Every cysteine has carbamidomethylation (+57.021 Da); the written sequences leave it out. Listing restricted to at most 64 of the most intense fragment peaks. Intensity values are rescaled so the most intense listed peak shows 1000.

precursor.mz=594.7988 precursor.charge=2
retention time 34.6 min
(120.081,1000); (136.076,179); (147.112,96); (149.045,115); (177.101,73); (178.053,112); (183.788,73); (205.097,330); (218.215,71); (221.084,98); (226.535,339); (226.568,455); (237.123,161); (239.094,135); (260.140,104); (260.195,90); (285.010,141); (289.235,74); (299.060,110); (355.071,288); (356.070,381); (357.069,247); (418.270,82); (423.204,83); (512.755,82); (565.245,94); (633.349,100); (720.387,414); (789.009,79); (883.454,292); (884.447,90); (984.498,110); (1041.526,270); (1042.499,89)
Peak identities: 147.112: y(1)+ +K; 260.195: y(2)+ +L; 418.270: y(4)+ +TG; 633.349: y(6)+ +NT; 720.387: y(7)+ +S; 883.454: y(8)+ +Y; 984.498: y(9)+ +T; 1041.526: y(10)+ +G; 205.097: b(2)+ +FG; 1042.499: b(10)+; 512.755: y(10)-NH3++; 177.101: a(2)+; 120.081: F immonium; 136.076: Y immonium
Match: FGTYSNTTGLK (99%)
Mods: none
Elemental formula: C53H81N13O18
Calculated mass: 1187.5823 Da
Precursor error: +0.7 ppm
Explained intensity: 50%
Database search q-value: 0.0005
Source protein: Uncharacterized protein (SAMN02745226_00394, A0A1M7S0B1)
Residues: 746-756
Taxon: Fervidobacterium gondwanense

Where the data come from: The sample analysed here came from Fervidobacterium gondwanense DSM 13020. Sample conditions: strain: DSM 13020; genome: CP126501. Enzymatic digestion was performed using trypsin. Which instrument? Orbitrap Exploris 480.